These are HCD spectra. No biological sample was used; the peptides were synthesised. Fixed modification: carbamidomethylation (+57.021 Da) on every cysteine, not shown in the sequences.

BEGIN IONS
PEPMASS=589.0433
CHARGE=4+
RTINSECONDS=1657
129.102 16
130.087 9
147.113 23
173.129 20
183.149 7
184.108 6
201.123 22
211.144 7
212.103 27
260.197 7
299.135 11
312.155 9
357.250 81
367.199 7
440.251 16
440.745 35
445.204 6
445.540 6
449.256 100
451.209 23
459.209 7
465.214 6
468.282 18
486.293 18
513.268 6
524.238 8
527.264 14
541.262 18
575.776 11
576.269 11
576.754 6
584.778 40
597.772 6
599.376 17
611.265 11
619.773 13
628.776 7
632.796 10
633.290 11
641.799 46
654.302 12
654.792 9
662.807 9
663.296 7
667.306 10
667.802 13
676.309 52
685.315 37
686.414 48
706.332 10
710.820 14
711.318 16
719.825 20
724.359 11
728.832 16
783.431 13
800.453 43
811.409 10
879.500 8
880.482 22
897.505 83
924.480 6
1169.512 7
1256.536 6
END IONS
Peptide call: ISEKEHSLEDNSSPNSLEPLK (firm, 99%)
Molecular formula: C99H161N27O39 | Monoisotopic mass: 2352.1445 Da | Mass error: -0.2 ppm | Precursor neutral mass: 2352.144 Da
Fragment ions:
y1-H2O	129.102
y1-NH3	130.087
y1	147.113
a2	173.129
internal-PL-CO	183.149
internal-PN-CO	184.108
b2	201.123
internal-PL	211.144
internal-PN	212.103
y2	260.197
internal-SPN	299.135
b3-H2O	312.155
y3	357.250
b4-H2O	440.251
y8-NH3++	440.745
y8++	449.256
y4-H2O	468.282
y4	486.293
b9++	527.264
internal-PNSLE	541.262
b10-H2O++	575.776
b10-NH3++	576.269
b10++	584.778
y5	599.376
b11-H2O++	632.796
b11-NH3++	633.290
b11++	641.799
b12-H2O++	676.309
b12++	685.315
y6	686.414
y13-H2O++	706.332
b13-H2O++	719.825
b6	724.359
b13++	728.832
y7-NH3	783.431
y7	800.453
y8-H2O	879.500
y8-NH3	880.482
y8	897.505
b8	924.480